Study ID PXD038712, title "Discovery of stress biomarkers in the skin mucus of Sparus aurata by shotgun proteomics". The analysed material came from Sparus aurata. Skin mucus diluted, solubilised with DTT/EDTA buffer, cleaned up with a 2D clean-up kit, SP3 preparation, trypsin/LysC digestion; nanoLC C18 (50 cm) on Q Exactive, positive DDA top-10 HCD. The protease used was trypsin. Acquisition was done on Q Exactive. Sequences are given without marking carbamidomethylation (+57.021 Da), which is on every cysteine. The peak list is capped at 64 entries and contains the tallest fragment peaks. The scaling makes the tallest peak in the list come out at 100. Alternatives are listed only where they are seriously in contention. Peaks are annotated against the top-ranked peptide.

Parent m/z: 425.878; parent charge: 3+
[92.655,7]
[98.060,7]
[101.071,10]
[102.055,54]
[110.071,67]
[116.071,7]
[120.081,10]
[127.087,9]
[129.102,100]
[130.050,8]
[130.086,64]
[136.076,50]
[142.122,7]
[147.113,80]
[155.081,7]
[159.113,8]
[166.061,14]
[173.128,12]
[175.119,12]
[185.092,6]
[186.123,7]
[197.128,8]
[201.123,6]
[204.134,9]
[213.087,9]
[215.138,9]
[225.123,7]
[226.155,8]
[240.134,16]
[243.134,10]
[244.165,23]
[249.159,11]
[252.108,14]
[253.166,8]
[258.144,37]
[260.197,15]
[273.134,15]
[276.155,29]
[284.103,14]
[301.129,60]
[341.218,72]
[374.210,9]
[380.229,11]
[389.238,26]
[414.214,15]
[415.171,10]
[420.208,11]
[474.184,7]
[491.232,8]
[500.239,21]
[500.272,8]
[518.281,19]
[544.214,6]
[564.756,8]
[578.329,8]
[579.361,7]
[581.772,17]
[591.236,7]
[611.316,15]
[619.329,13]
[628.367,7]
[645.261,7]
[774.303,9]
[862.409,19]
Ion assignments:
147.113  y1
276.155  y2
389.238  y3
518.281  y4
619.329  y5
862.409  y7
500.239  y8 2+
581.772  y9 2+
414.214  b3
129.102  y1-H2O
130.086  y1-NH3
258.144  y2-H2O
500.272  y4-H2O
491.232  y8-H2O 2+
249.159  a2
215.138  internal EI-CO
225.123  internal EI-H2O
243.134  internal EI
252.108  internal HN
273.134  internal YH-CO
301.129  internal YH
415.171  internal YHN
474.184  internal NETE
544.214  internal YHNE
102.055  immonium E
110.071  immonium H
136.076  immonium Y
ID: LYHNETEIEK
Reliability: 99%
Elemental formula: C56H86N14O20
Explained intensity: 65%
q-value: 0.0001
Protein's organism: Sparus aurata
Probably mixed in: KPPGPTASSLPPK, charge 3, m/z 426.25; its peaks: b2 226.155, y2 244.165, y3 341.218, b4 380.229, b6 578.329, y6 628.367